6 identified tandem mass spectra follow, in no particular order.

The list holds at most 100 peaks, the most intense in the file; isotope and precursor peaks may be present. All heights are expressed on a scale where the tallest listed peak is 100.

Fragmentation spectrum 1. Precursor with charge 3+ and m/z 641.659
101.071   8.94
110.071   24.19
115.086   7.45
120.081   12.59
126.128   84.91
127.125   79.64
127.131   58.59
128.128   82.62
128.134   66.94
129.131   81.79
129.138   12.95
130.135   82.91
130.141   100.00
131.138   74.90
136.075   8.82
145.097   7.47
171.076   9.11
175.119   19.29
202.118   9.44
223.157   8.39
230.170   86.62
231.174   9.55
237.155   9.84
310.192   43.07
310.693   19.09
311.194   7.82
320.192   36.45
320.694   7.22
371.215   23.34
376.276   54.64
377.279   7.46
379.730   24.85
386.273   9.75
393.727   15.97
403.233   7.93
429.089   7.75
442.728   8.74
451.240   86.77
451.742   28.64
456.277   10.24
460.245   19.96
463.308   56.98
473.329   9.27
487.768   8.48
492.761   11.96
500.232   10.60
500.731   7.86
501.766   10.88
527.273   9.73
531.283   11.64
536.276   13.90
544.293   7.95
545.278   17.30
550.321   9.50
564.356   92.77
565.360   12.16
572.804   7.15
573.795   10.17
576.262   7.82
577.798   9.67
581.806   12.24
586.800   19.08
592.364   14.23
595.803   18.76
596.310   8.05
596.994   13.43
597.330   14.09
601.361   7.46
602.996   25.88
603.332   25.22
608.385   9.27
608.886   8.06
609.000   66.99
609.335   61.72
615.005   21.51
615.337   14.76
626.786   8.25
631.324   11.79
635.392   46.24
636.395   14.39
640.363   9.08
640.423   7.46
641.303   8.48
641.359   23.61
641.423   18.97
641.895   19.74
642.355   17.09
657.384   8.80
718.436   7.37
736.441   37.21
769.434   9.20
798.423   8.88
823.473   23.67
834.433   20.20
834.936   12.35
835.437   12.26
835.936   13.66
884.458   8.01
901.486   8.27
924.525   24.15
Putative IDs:
1. (+229.16)-RSPS(+79.97)FDTSTATSK(+229.16) - very strong
Peak annotations: 120.081: F immonium, 126.128: reporter ion, 127.125: reporter ion, 127.131: reporter ion, 128.128: reporter ion, 128.134: reporter ion, 129.131: reporter ion, 129.138: reporter ion, 130.135: reporter ion, 130.141: reporter ion, 131.138: reporter ion, 230.170: cleaved tag, 231.174: cleaved tag 13C, 237.155: b2(2+), 320.192: b4-H3PO4(2+), 320.694: b4-H3PO4(2+) 13C, 376.276: y1, 377.279: y1 13C, 386.273: b1, 393.727: b5-H3PO4(2+), 403.233: y6-H2O(2+), 451.240: b6-H3PO4(2+), 451.742: b6-H3PO4(2+) 13C, 456.277: b2-NH3, 463.308: y2, 500.232: b6(2+), 500.731: b6(2+) 13C, 501.766: b7-H3PO4(2+), 545.278: b8-H3PO4(2+), 564.356: y3, 565.360: y3 13C, 595.803: b9-H3PO4(2+), 596.310: b9-H3PO4(2+) 13C, 609.000: precursor-H3PO4(3+), 609.335: precursor-H3PO4(3+) 13C, 631.324: b10-H3PO4(2+), 635.392: y4, 636.395: y4 13C, 718.436: y5-H2O, 736.441: y5, 823.473: y6, 924.525: y7

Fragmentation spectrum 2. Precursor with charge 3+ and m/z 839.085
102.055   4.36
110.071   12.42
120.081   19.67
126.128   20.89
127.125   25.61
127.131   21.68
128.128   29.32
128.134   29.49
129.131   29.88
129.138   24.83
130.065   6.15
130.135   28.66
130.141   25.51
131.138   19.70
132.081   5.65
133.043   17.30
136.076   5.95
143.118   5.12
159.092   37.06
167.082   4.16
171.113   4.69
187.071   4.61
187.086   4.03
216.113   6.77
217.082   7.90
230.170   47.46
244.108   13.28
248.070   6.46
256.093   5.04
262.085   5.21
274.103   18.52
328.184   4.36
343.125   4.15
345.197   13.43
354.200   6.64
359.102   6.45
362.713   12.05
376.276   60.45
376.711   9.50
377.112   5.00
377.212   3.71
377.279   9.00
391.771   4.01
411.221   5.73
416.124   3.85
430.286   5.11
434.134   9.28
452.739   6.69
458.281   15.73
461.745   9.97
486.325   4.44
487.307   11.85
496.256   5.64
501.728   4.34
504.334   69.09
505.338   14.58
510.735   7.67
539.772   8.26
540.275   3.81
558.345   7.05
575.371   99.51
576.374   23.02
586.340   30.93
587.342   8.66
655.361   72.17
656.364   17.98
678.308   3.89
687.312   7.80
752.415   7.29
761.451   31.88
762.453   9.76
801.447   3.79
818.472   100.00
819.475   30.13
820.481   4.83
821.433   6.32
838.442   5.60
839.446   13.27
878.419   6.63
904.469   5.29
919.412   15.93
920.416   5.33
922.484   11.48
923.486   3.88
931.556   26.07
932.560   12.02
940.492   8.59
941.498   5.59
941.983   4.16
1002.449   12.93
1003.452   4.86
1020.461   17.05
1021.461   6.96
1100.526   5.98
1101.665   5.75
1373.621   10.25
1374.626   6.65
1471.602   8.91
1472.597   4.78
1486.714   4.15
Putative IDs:
1. (+229.16)-DLQS(+79.97)PSTC(+57.02)SEGLLGWAQK(+229.16) - very strong
Peak annotations: 102.055: E immonium, 126.128: reporter ion, 127.125: reporter ion, 127.131: reporter ion, 128.128: reporter ion, 128.134: reporter ion, 129.131: reporter ion, 129.138: reporter ion, 130.135: reporter ion, 130.141: reporter ion, 131.138: reporter ion, 133.043: C(cam) immonium, 143.118: int(GL-CO), 159.092: W immonium, 171.113: int(GL), 187.071: int(EG), 216.113: int(GW-CO), 217.082: int(SE), 230.170: cleaved tag, 244.108: int(GW), 248.070: int(C(+57.02)S), 256.093: int(SEG-H2O), 262.085: int(TC(+57.02)), 274.103: int(SEG), 345.197: b1, 359.102: int(C(+57.02)SE-H2O), 376.276: y1, 377.112: int(C(+57.02)SE), 430.286: a2, 434.134: int(C(+57.02)SEG), 458.281: b2, 486.325: y2-H2O, 487.307: y2-NH3, 504.334: y2, 505.338: y2 13C, 558.345: a3, 575.371: y3, 576.374: y3 13C, 586.340: b3, 587.342: b3 13C, 655.361: b4-H3PO4, 656.364: b4-H3PO4 13C, 752.415: b5-H3PO4, 761.451: y4, 762.453: y4 13C, 801.447: y5-NH3, 818.472: y5, 819.475: y5 13C, 820.481: y5 13C2, 919.412: b6-H2O, 920.416: b6-H2O 13C, 931.556: y6, 932.560: y6 13C, 940.492: b7-H3PO4, 941.498: b7-H3PO4 13C, 1020.461: b7-H2O, 1021.461: b7-H2O 13C, 1100.526: b8-H3PO4, 1101.665: y8, 1373.621: b11-H3PO4, 1374.626: b11-H3PO4 13C, 1471.602: b11, 1472.597: b11 13C, 1486.714: b12-H3PO4

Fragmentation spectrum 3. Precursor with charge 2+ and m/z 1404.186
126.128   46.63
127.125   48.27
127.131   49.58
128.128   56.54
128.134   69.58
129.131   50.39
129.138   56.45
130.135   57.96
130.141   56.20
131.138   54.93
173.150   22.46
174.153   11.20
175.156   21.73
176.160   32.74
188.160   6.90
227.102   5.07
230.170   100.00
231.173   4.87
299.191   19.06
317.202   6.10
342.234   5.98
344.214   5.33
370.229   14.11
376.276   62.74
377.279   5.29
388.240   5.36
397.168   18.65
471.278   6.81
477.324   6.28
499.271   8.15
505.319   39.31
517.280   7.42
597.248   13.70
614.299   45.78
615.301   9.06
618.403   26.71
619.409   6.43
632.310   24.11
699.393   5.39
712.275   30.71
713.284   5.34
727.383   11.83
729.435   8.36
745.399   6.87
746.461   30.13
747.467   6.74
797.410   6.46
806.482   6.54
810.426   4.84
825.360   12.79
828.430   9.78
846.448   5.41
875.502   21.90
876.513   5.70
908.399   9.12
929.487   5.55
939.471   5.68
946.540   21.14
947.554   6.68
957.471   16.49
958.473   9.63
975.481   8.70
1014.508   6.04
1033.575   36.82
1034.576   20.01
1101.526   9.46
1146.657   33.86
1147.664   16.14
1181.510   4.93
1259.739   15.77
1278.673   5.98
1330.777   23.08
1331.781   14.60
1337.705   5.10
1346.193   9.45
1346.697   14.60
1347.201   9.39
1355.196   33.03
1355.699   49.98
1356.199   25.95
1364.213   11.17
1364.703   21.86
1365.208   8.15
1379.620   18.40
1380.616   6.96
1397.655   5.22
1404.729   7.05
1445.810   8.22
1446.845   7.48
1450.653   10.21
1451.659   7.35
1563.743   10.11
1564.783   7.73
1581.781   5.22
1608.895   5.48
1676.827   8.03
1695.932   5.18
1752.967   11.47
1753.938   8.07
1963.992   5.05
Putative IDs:
1. (+229.16)-S(+79.97)AEDLTEGSYDAILSAEQLEK(+229.16) - very strong
Peak annotations: 126.128: reporter ion, 127.125: reporter ion, 127.131: reporter ion, 128.128: reporter ion, 128.134: reporter ion, 129.131: reporter ion, 129.138: reporter ion, 130.135: reporter ion, 130.141: reporter ion, 131.138: reporter ion, 230.170: cleaved tag, 231.173: cleaved tag 13C, 370.229: b2-H3PO4, 376.276: y1, 377.279: y1 13C, 397.168: b1, 499.271: b3-H3PO4, 505.319: y2, 597.248: b3, 614.299: b4-H3PO4, 615.301: b4-H3PO4 13C, 618.403: y3, 619.409: y3 13C, 712.275: b4, 713.284: b4 13C, 727.383: b5-H3PO4, 729.435: y4-NH3, 746.461: y4, 747.467: y4 13C, 825.360: b5, 828.430: b6-H3PO4, 875.502: y5, 876.513: y5 13C, 908.399: b6-H2O, 946.540: y6, 957.471: b7-H3PO4, 958.473: b7-H3PO4 13C, 1033.575: y7, 1034.576: y7 13C, 1101.526: b9-H3PO4, 1146.657: y8, 1147.664: y8 13C, 1259.739: y9, 1330.777: y10, 1331.781: y10 13C, 1355.196: precursor-H3PO4(2+), 1355.699: precursor-H3PO4(2+) 13C, 1356.199: precursor-H3PO4(2+) 13C2, 1379.620: b11-H3PO4, 1380.616: b11-H3PO4 13C, 1445.810: y11, 1450.653: b12-H3PO4, 1451.659: b12-H3PO4 13C, 1563.743: b13-H3PO4, 1676.827: b14-H3PO4

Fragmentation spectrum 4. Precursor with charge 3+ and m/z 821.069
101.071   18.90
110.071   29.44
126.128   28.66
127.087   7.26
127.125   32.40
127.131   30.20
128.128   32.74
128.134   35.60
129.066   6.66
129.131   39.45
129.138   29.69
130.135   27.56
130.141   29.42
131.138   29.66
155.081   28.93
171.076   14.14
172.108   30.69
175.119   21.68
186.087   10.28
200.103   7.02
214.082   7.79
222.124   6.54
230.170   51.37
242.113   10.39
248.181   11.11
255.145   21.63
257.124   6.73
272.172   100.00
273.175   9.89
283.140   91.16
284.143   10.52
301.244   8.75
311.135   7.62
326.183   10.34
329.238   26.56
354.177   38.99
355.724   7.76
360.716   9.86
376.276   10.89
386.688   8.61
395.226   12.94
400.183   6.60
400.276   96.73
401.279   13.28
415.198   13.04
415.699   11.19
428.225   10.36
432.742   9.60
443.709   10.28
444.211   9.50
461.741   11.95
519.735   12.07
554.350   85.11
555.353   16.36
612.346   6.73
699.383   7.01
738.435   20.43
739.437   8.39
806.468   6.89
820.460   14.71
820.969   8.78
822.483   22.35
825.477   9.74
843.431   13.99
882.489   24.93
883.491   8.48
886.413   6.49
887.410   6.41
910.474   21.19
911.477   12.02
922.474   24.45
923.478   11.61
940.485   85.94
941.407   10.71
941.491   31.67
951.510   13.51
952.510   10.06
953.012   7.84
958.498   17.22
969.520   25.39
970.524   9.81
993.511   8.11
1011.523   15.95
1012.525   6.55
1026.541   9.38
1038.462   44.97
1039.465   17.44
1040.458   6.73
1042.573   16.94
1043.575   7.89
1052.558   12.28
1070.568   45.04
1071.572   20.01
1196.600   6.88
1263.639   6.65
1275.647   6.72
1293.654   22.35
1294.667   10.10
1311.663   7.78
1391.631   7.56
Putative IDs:
1. (+229.16)-VAPGPSSGSTPGQAPGSSALSS(+79.97)PR - strong
Peak annotations: 101.071: Q immonium, 126.128: reporter ion, 127.087: int(PG-CO), 127.125: reporter ion, 127.131: reporter ion, 128.128: reporter ion, 128.134: reporter ion, 129.131: reporter ion, 129.138: reporter ion, 130.135: reporter ion, 130.141: reporter ion, 131.138: reporter ion, 155.081: int(PG), 172.108: int(QA-CO), 175.119: y1, 186.087: int(GQ), 200.103: int(QA), 230.170: cleaved tag, 242.113: int(GPS), 255.145: y2-NH3, 257.124: int(GQA), 272.172: y2, 273.175: y2 13C, 283.140: int(PGQ), 284.143: int(PGQ) 13C, 301.244: a1, 329.238: b1, 354.177: int(PGQA), 400.183: int(PGSSA), 400.276: b2, 401.279: b2 13C, 428.225: y4-H3PO4, 519.735: y10(2+), 554.350: b4, 555.353: b4 13C, 612.346: y6-H3PO4, 699.383: y7-H3PO4, 738.435: b6, 739.437: b6 13C, 843.431: y9-H3PO4, 882.489: b8, 883.491: b8 13C, 940.485: y10-H3PO4, 941.407: y9, 941.491: y10-H3PO4 13C, 951.510: b9-H2O, 952.510: b9-H2O 13C, 969.520: b9, 970.524: b9 13C, 1011.523: y11-H3PO4, 1012.525: y11-H3PO4 13C, 1038.462: y10, 1039.465: y10 13C, 1042.573: a10, 1043.575: a10 13C, 1052.558: b10-H2O, 1070.568: b10, 1071.572: b10 13C, 1196.600: y13-H3PO4, 1293.654: y14-H3PO4, 1294.667: y14-H3PO4 13C, 1391.631: y14

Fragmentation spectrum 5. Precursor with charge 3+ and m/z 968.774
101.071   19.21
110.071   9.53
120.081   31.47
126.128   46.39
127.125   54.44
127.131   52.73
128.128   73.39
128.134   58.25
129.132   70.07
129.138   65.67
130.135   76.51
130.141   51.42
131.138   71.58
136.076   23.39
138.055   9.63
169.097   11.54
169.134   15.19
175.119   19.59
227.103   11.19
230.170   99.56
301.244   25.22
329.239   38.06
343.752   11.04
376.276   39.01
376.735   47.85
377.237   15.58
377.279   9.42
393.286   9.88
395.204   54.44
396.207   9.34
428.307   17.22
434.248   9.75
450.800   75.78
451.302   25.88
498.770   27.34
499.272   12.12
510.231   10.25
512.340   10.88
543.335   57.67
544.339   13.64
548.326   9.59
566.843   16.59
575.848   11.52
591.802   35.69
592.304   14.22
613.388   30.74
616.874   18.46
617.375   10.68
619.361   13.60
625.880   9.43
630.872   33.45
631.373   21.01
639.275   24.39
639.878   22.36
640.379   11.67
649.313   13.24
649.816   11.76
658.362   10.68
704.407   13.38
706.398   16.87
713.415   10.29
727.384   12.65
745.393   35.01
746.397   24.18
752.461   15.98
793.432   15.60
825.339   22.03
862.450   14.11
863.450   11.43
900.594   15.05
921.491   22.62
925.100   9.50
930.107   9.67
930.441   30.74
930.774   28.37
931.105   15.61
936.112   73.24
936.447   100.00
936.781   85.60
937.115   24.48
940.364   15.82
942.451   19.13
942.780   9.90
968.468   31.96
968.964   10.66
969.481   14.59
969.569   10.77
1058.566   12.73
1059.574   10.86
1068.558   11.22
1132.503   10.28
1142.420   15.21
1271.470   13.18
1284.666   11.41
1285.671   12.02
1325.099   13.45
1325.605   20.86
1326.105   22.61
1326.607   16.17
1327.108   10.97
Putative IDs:
1. (+229.16)-K(+229.16)VVDYS(+79.97)QFQESDDADEDYGR - very strong
Peak annotations: 101.071: Q immonium, 120.081: F immonium, 126.128: reporter ion, 127.125: reporter ion, 127.131: reporter ion, 128.128: reporter ion, 128.134: reporter ion, 129.132: reporter ion, 129.138: reporter ion, 130.135: reporter ion, 130.141: reporter ion, 131.138: reporter ion, 136.076: Y immonium, 175.119: y1, 230.170: cleaved tag, 343.752: b2(2+), 393.286: b3(2+), 395.204: y3, 396.207: y3 13C, 450.800: b4(2+), 451.302: b4(2+) 13C, 510.231: y4, 566.843: b6-H3PO4(2+), 630.872: b7-H3PO4(2+), 631.373: b7-H3PO4(2+) 13C, 639.275: y5, 704.407: b8-H3PO4(2+), 825.339: y7, 900.594: b4, 936.112: precursor-H3PO4(3+), 936.447: precursor-H3PO4(3+) 13C, 936.781: precursor-H3PO4(3+) 13C2, 937.115: precursor-H3PO4(3+) 13C3, 940.364: y8, 1142.420: y10, 1271.470: y11

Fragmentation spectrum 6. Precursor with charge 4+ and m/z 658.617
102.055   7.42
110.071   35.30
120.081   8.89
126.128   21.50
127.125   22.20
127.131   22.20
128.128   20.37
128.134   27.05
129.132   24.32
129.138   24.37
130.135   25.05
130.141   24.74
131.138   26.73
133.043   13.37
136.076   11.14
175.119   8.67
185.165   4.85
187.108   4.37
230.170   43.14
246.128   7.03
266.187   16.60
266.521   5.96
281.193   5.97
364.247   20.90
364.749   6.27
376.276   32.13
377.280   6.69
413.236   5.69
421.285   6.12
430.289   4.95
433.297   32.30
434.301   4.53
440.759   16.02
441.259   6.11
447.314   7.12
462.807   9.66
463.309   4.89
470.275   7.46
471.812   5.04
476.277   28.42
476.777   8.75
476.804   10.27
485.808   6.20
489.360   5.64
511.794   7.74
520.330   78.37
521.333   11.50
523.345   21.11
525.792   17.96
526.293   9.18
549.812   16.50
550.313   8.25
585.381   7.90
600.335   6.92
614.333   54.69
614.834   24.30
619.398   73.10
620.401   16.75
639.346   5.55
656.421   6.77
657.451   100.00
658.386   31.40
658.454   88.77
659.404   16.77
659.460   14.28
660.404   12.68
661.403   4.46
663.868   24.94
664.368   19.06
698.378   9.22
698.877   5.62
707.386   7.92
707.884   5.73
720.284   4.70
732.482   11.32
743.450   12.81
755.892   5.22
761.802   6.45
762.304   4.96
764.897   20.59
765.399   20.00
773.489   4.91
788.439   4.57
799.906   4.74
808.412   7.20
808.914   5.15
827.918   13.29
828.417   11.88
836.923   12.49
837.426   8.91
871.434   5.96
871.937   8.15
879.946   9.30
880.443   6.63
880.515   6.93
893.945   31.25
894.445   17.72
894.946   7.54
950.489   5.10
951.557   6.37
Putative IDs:
1. (+229.16)-LLEASHAFEVSDSGNLIVSGK(+229.16) - very strong
Peak annotations: 102.055: E immonium, 110.071: H immonium, 120.081: F immonium, 126.128: reporter ion, 127.125: reporter ion, 127.131: reporter ion, 128.128: reporter ion, 128.134: reporter ion, 129.132: reporter ion, 129.138: reporter ion, 130.135: reporter ion, 130.141: reporter ion, 131.138: reporter ion, 187.108: int(VS), 230.170: cleaved tag, 376.276: y1, 377.280: y1 13C, 433.297: y2, 434.301: y2 13C, 440.759: b6(2+), 441.259: b6(2+) 13C, 476.277: b7(2+), 476.777: b7(2+) 13C, 520.330: y3, 521.333: y3 13C, 549.812: b8(2+), 550.313: b8(2+) 13C, 585.381: b3, 614.333: b9(2+), 614.834: b9(2+) 13C, 619.398: y4, 620.401: y4 13C, 656.421: b4, 663.868: b10(2+), 664.368: b10(2+) 13C, 698.378: b11-H2O(2+), 698.877: b11-H2O(2+) 13C, 707.386: b11(2+), 707.884: b11(2+) 13C, 732.482: y5, 743.450: b5, 755.892: b12-H2O(2+), 764.897: b12(2+), 765.399: b12(2+) 13C, 808.412: b13(2+), 808.914: b13(2+) 13C, 827.918: b14-H2O(2+), 828.417: b14-H2O(2+) 13C, 836.923: b14(2+), 837.426: b14(2+) 13C, 880.515: b6, 893.945: b15(2+), 894.445: b15(2+) 13C, 894.946: b15(2+) 13C2, 950.489: b16(2+)

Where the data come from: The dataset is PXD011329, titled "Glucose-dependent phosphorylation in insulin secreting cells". The sample comes from Rattus norvegicus. Enzyme: trypsin. The data come from LTQ Orbitrap Elite.